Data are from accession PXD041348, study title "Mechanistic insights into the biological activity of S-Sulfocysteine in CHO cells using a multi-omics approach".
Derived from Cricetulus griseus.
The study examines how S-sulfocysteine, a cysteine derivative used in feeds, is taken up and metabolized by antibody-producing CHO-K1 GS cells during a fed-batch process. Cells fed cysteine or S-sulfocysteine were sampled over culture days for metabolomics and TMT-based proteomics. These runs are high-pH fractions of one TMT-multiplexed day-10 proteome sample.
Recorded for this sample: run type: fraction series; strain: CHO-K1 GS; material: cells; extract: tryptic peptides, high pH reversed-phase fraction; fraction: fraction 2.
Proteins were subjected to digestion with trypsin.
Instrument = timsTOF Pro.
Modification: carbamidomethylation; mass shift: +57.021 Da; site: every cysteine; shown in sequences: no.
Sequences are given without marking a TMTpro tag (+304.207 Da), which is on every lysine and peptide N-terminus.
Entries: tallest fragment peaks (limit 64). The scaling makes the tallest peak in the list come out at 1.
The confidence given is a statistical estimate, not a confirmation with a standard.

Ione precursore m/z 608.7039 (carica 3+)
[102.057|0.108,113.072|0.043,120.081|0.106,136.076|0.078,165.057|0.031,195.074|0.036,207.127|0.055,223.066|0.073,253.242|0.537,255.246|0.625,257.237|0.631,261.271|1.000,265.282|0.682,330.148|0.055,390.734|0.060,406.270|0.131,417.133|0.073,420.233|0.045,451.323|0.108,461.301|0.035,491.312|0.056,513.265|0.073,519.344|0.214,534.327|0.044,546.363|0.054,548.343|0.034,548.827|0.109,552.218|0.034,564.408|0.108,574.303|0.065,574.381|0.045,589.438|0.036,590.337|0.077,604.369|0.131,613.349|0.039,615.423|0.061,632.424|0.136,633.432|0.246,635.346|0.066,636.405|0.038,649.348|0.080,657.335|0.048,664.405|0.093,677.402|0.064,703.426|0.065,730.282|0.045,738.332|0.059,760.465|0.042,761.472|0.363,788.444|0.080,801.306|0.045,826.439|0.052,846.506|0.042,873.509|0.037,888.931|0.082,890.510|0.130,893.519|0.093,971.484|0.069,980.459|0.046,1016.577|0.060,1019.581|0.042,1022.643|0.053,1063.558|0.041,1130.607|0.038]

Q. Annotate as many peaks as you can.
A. 406.270 is b1 | 451.323 is y1 | 519.344 is b2 | 564.408 is y2 | 632.424 is b3 | 761.472 is b4 | 890.510 is b5 | 1130.607 is b7-17

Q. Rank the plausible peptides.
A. TLLEEQELLK
Confidence: secure

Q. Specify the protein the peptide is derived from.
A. Condensin-2 complex subunit D3 (Ncapd3, A0A9J7FXK2), residues 810 to 819 (shared; other genes: 2).

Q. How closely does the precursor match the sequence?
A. The calculated value is m/z 608.7040, and the resulting error is -0.1 ppm.

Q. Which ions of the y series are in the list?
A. y1 and y2.